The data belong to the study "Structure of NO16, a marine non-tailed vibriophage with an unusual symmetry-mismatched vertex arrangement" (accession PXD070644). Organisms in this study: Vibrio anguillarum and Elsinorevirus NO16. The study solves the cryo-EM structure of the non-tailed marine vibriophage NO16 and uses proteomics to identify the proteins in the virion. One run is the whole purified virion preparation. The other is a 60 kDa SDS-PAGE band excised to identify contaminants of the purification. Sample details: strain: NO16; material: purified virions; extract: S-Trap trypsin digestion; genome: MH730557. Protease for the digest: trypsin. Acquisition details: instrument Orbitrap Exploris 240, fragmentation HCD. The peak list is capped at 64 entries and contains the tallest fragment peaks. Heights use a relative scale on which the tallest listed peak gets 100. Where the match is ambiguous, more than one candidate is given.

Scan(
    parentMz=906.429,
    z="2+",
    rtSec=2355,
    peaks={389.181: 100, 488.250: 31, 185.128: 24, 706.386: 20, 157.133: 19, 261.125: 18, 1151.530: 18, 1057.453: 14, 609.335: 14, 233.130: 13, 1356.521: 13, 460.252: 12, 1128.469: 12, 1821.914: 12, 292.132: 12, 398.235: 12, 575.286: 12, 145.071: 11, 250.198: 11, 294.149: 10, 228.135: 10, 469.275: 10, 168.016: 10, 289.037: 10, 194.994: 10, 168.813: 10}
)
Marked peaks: 294.149 [y2], 1057.453 [y9], 1128.469 [y10], 185.128 [b2], 398.235 [b4], 469.275 [b5], 157.133 [a2]
Call: ALVNAQSATTDAM[Oxidation]DIM[Oxidation]K 0.90
Calculated mass: 1810.8441 Da
Intensity explained: 23%
Bond coverage: 6 of 16
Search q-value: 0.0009